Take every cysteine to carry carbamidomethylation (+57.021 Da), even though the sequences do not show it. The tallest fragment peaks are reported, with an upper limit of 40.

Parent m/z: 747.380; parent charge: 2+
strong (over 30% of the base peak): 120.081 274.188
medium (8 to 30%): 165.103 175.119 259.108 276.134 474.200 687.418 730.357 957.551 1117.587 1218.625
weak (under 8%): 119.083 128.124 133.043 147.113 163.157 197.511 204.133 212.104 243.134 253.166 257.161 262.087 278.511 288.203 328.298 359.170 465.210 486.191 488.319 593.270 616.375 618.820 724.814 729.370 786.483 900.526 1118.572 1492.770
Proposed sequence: FQTCGNVAQTVIR (confidence 99%)
Modifications: only the fixed ones; Elemental formula: C63H104N20O20S; Theoretical neutral mass: 1492.7456 Da; Bonds covered: 10 of 12; Taxon: Homo sapiens; Order taken from the database: F1-Q2, T10-V11
Labelled peaks:
175.119 → y1
288.203 → y2
488.319 → y4
616.375 → y5
687.418 → y6
786.483 → y7
900.526 → y8
957.551 → y9
1117.587 → y10
1218.625 → y11
276.134 → b2
259.108 → b2-NH3
359.170 → b3-H2O
262.087 → internal TC
120.081 → imm. F
133.043 → imm. C(cam)

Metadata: Species: Homo sapiens. Recorded for this sample: strain: HEK293T; material: cells; method: Q Exactive, data-dependent MS/MS. The peptide ions were fragmented by HCD.